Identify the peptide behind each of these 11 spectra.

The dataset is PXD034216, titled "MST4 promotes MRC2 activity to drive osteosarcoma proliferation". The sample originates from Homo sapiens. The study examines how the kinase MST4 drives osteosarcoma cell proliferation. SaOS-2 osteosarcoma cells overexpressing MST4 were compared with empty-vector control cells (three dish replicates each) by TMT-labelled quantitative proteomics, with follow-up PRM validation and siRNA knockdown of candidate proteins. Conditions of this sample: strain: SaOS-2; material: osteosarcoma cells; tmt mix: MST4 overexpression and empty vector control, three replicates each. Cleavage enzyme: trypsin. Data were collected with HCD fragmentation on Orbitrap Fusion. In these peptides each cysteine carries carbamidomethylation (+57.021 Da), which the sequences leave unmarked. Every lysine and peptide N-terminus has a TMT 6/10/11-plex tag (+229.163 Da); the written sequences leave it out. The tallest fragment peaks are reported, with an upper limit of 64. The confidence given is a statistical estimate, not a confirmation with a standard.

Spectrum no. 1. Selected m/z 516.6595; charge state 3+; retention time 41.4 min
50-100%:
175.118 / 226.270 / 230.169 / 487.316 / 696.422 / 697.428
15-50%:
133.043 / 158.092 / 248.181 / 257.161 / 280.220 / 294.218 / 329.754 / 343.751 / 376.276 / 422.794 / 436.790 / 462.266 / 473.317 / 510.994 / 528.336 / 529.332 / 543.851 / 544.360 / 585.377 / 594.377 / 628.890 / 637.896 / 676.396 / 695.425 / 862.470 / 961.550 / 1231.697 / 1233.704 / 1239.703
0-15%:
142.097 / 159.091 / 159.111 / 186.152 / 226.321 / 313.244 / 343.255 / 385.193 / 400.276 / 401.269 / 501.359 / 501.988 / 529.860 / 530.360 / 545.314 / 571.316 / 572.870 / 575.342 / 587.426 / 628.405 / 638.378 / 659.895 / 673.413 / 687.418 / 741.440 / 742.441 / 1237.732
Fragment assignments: y1-NH3 at 158.092; immonium W at 159.091; y1 at 175.118; cleaved tag at 230.169; y2-NH3 at 257.161; b1^2 at 294.218; b2^2 at 343.751; b3^2 at 436.790; y4 at 462.266; b4^2 at 487.316; precursor-NH3^3 at 510.994; b5^2 at 543.851; y5 at 575.342; b6-H2O^2 at 585.377; b1 at 587.426; b6^2 at 594.377; b7-H2O^2 at 628.890; b7^2 at 637.896; y6 at 676.396; y7 at 862.470; y8 at 961.550
Candidates:
1) KVWTITSVR, 0.99
Molecular formula: C66[13C]8H124N16[15N]2O17
Theoretical neutral mass: 1546.9601 Da
Protein: Isoform Beta of Nucleolar and coiled-body phosphoprotein 1 (NOLC1, Q14978-2)

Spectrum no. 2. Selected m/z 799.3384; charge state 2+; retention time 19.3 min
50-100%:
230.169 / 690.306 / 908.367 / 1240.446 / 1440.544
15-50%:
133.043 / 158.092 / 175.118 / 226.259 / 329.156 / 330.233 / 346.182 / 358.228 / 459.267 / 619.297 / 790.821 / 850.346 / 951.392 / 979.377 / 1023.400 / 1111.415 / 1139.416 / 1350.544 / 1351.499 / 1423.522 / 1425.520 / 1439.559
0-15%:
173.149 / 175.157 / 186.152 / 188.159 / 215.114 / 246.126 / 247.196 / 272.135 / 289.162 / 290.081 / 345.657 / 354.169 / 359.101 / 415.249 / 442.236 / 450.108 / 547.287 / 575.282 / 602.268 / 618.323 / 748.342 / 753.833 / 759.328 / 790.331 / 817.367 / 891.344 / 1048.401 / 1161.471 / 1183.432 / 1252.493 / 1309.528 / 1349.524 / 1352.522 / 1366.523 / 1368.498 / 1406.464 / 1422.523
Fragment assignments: immonium C(cam) at 133.043; y1-NH3 at 158.092; y1 at 175.118; y2-NH3 at 215.114; cleaved tag at 230.169; y3-NH3 at 272.135; y3 at 289.162; internal CE at 290.081; y4-NH3 at 329.156; a1 at 330.233; y4 at 346.182; b1 at 358.228; b2 at 415.249; y5-NH3 at 442.236; internal CEC at 450.108; y5 at 459.267; a3 at 547.287; b3 at 575.282; y6-NH3 at 602.268; y6 at 619.297; b4 at 690.306; y7 at 748.342; precursor-H2O^2 at 790.331; precursor-NH3^2 at 790.821; b5 at 850.346; y8-NH3 at 891.344; y8 at 908.367; b6 at 979.377; y9 at 1023.400; a7 at 1111.415; b7 at 1139.416; y10 at 1183.432; y11 at 1240.446; b8 at 1252.493; b9 at 1309.528; b10-NH3 at 1349.524; b10 at 1366.523
Candidates:
1) QGCDCECLGGGR, 0.99
Molecular formula: C57[13C]4H101N20[15N]O23S3
Theoretical neutral mass: 1596.6646 Da
Protein: 14 kDa phosphohistidine phosphatase (PHPT1, Q9NRX4)

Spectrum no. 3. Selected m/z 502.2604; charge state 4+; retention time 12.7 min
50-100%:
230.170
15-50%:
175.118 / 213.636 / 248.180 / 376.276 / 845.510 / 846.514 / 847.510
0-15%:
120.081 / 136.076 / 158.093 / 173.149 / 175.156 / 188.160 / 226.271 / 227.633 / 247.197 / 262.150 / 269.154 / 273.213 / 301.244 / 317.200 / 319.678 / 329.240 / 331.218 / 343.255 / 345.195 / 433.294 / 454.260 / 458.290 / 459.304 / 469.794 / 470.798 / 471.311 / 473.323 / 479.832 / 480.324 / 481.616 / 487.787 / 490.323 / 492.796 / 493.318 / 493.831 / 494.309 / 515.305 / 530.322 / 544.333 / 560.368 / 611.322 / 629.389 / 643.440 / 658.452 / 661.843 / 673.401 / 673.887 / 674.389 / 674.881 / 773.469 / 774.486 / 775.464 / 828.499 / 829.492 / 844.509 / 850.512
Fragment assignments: y1-NH3 at 158.093; y1 at 175.118; b2^2 at 227.633; cleaved tag at 230.170; y2 at 262.150; b3-H2O^2 at 269.154; b1 at 317.200; b2 at 454.260; y8^2 at 611.322; y9^2 at 661.843
Candidates:
1) SHTETDEKQTESR, 0.90
Molecular formula: C76[13C]8H138N22[15N]2O32
Theoretical neutral mass: 2005.0118 Da
Protein: PHD finger protein 21A (PHF21A, Q96BD5)

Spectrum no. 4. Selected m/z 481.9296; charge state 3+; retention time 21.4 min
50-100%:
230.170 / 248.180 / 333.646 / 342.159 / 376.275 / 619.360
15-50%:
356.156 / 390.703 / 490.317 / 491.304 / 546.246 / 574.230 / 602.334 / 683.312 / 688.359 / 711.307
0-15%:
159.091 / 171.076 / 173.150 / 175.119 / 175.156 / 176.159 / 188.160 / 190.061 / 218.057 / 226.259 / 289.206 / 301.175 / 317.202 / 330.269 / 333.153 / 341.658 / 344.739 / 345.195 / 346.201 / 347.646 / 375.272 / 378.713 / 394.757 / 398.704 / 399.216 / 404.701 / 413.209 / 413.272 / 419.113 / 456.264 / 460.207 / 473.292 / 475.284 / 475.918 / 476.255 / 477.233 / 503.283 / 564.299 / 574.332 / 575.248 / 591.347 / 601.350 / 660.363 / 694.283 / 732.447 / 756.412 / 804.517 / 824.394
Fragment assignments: immonium W at 159.091; cleaved tag at 230.170; a1 at 289.206; y3-H2O^2 at 301.175; b1 at 317.202; y1 at 376.275; y4^2 at 378.713; b5-NH3^2 at 404.701; b5^2 at 413.209; y2-NH3 at 473.292; a2 at 475.284; precursor-NH3^3 at 476.255; y2 at 490.317; b2 at 503.283; y3-H2O at 601.350; y3-NH3 at 602.334; y3 at 619.360; a4 at 660.363; b4 at 688.359; y4 at 756.412
Candidates:
1) SWANHENK, 0.99
Molecular formula: C58[13C]8H100N16[15N]2O18
Theoretical neutral mass: 1442.7672 Da
Protein: Ubiquitin-conjugating enzyme E2 variant 3 (UEVLD, Q8IX04)

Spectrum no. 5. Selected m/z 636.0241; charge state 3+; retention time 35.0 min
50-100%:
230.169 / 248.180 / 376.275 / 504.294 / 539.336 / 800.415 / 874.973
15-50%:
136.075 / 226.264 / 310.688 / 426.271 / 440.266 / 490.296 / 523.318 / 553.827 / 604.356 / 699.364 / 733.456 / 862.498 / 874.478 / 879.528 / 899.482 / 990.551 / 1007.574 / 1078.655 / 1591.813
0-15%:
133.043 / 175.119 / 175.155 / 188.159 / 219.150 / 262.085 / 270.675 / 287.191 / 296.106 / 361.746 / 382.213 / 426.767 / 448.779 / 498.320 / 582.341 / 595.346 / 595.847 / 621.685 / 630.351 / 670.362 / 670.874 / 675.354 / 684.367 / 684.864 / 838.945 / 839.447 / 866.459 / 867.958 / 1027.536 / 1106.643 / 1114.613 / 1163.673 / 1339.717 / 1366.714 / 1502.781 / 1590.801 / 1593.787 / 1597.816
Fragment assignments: immonium C(cam) at 133.043; immonium Y at 136.075; cleaved tag at 230.169; internal TC at 262.085; b3^2 at 270.675; b1 at 287.191; b4-NH3^2 at 310.688; y1 at 376.275; b6^2 at 440.266; b7^2 at 504.294; b3-NH3 at 523.318; y2 at 539.336; b8^2 at 553.827; b9-H2O^2 at 595.346; b9-NH3^2 at 595.847; b9^2 at 604.356; precursor-NH3^3 at 630.351; b10-H2O^2 at 675.354; b10^2 at 684.367; b10^2 isotope at 684.864; y3 at 699.364; b5-NH3 at 733.456; y4 at 800.415; b6-NH3 at 862.498; b6 at 879.528; y5 at 899.482; b7-NH3 at 990.551; b7 at 1007.574; y6 at 1027.536; a8 at 1078.655; b8 at 1106.643; y9 at 1366.714
Candidates:
1) GPRPLEQVTCYK, 0.99
Molecular formula: C79[13C]8H142N20[15N]2O23S
Theoretical neutral mass: 1905.0548 Da
Protein: Cleavage and polyadenylation specificity factor subunit 4 (CPSF4, O95639)

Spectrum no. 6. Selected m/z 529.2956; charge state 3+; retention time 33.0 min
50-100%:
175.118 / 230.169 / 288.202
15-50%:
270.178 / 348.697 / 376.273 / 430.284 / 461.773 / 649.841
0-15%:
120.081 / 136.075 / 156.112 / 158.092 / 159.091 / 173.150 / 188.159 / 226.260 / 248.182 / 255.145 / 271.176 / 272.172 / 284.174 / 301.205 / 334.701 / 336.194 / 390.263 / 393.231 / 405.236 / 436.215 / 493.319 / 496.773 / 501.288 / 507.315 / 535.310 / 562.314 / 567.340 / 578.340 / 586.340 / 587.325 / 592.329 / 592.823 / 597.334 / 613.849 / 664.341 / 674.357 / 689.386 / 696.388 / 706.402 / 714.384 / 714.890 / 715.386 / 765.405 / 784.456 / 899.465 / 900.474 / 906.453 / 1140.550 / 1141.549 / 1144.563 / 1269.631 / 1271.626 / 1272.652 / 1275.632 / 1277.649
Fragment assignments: immonium F at 120.081; immonium Y at 136.075; y1-NH3 at 158.092; y1 at 175.118; cleaved tag at 230.169; y2-NH3 at 271.176; y2 at 288.202; b1 at 393.231; b4^2 at 461.773; b5^2 at 535.310; b6^2 at 592.329; y8^2 at 597.334; b7^2 at 649.841; y5 at 664.341
Candidates:
1) YGKDFNDIR, 0.98
Molecular formula: C66[13C]8H114N16[15N]2O20
Theoretical neutral mass: 1584.8666 Da

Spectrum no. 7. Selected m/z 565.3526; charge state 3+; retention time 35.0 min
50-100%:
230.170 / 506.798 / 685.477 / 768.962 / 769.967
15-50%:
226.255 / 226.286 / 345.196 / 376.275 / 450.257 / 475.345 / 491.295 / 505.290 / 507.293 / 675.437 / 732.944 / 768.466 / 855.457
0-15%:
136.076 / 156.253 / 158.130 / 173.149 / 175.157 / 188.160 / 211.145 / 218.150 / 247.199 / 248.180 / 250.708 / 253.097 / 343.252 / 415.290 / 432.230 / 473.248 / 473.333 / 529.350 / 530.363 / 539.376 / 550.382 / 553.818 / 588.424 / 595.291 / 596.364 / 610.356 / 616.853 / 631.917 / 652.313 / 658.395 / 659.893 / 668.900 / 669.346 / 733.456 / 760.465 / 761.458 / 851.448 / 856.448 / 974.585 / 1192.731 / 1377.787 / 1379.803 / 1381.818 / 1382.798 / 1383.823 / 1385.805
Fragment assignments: immonium Y at 136.076; cleaved tag at 230.170; b1 at 345.196; y1 at 376.275; b2 at 432.230; y2 at 475.345; b5^2 at 505.290; y6^2 at 550.382; b6^2 at 553.818; y3 at 588.424; b3 at 595.291; b7^2 at 610.356; y7^2 at 631.917; b4 at 652.313; b8^2 at 659.893; y8^2 at 675.437; y4 at 685.477
Candidates:
1) DSYGKPLVK, 0.99
Molecular formula: C70[13C]12H135N14[15N]3O20
Theoretical neutral mass: 1693.0383 Da
Protein: Cap-specific mRNA (nucleoside-2'-O-)-methyltransferase 1 (CMTR1, Q8N1G2)

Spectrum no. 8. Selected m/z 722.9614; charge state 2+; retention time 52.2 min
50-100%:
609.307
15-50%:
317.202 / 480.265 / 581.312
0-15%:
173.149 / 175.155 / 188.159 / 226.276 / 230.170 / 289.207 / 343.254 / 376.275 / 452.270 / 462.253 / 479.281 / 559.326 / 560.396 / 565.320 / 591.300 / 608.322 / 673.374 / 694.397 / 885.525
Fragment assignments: cleaved tag at 230.170; b1 at 343.254; y1 at 376.275; b3 at 559.326; y3 at 560.396; b4 at 673.374; b6 at 885.525
Candidates:
1) LTDNLVALK, 0.90
Molecular formula: C60[13C]8H119N13[15N]2O18
Theoretical neutral mass: 1443.9067 Da
Protein: Cyclin-dependent kinase 16 (CDK16, Q00536)

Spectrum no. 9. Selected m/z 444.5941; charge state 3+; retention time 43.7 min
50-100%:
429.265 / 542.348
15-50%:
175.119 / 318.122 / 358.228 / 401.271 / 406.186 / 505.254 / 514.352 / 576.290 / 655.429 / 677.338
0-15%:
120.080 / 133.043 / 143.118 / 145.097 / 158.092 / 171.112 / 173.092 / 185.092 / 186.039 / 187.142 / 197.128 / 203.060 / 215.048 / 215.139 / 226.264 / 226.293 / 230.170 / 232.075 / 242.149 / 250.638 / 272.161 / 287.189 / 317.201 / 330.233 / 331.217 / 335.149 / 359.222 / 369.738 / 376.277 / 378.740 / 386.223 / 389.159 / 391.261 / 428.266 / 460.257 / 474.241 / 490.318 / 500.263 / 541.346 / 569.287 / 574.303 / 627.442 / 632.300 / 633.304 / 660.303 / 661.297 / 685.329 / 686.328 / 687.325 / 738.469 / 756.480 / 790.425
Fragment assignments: immonium C(cam) at 133.043; internal AV-CO at 143.118; internal TA-CO at 145.097; y1-NH3 at 158.092; internal AV at 171.112; internal TA at 173.092; y1 at 175.119; internal IT-CO at 187.142; internal IT-H2O at 197.128; internal IT at 215.139; cleaved tag at 230.170; internal AC at 232.075; internal AVA at 242.149; internal TAV at 272.161; b1 at 287.189; y2-NH3 at 318.122; a2 at 330.233; y2 at 335.149; b2 at 358.228; y3-NH3 at 389.159; a3 at 401.271; y3 at 406.186; b3 at 429.265; y4 at 505.254; a4 at 514.352; b4 at 542.348; y5 at 576.290; a5 at 627.442; b5 at 655.429; y6 at 677.338; b6-H2O at 738.469; b6 at 756.480; y7 at 790.425
Candidates:
1) GAALITAVACR, 0.99
Molecular formula: C54[13C]4H103N16[15N]O16S
Theoretical neutral mass: 1330.7594 Da
Protein: Hexokinase-2 (HK2, P52789)

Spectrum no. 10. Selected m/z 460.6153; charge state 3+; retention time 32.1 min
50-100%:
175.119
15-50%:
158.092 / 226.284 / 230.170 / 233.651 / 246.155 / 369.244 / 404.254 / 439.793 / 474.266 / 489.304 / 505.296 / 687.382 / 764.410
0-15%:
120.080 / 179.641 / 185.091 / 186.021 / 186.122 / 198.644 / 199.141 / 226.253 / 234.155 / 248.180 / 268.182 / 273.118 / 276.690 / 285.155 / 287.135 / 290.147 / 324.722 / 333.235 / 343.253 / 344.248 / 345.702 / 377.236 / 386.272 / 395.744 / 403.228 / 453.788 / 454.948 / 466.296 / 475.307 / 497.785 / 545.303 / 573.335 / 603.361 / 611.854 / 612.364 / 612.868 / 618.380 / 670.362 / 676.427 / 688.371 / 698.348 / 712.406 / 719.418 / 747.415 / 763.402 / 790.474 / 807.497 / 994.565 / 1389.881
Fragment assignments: y1-NH3 at 158.092; y1 at 175.119; cleaved tag at 230.170; b2-NH3^2 at 233.651; y2-NH3 at 273.118; internal NVA at 285.155; y2 at 290.147; b1 at 386.272; b5-NH3^2 at 395.744; y3 at 403.228; b5^2 at 404.254; b6^2 at 453.788; b2-NH3 at 466.296; y4 at 474.266; b7^2 at 489.304; y9^2 at 497.785; y5 at 573.335; b9^2 at 603.361; b4-NH3 at 676.427; y6 at 687.382; b5-NH3 at 790.474; b5 at 807.497; y9 at 994.565
Candidates:
1) RPPINVAIDR, 0.99
Molecular formula: C58[13C]4H107N18[15N]O16
Theoretical neutral mass: 1378.8248 Da
Protein: Ribonuclease P protein subunit p30 (RPP30, P78346)

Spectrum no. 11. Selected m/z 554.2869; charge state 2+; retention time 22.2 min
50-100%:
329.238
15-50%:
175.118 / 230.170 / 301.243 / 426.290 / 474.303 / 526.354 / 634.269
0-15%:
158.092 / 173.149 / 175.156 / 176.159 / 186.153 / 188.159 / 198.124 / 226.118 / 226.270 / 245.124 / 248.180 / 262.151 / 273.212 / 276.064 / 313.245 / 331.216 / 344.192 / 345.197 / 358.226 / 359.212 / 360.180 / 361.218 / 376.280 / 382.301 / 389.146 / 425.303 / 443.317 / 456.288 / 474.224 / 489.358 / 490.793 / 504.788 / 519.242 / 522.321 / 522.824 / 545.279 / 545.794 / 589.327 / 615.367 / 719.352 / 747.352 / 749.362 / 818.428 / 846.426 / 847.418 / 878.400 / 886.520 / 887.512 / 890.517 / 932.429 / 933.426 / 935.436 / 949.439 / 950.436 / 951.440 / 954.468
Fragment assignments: y1-NH3 at 158.092; y1 at 175.118; cleaved tag at 230.170; y2-NH3 at 245.124; y2 at 262.151; a1 at 331.216; y3-NH3 at 344.192; b1 at 359.212; y3 at 361.218; internal CDI at 389.146; y4-H2O at 456.288; y4 at 474.303; b2 at 519.242; precursor-H2O^2 at 545.279; y5 at 589.327; b3 at 634.269; b4 at 747.352; y6 at 749.362; a5 at 818.428; b5 at 846.426
Candidates:
1) ECDIVSR, 0.99
Molecular formula: C42[13C]4H79N12[15N]O16S
Theoretical neutral mass: 1106.5593 Da
Protein: CLIP-associating protein 1 (CLASP1, Q7Z460)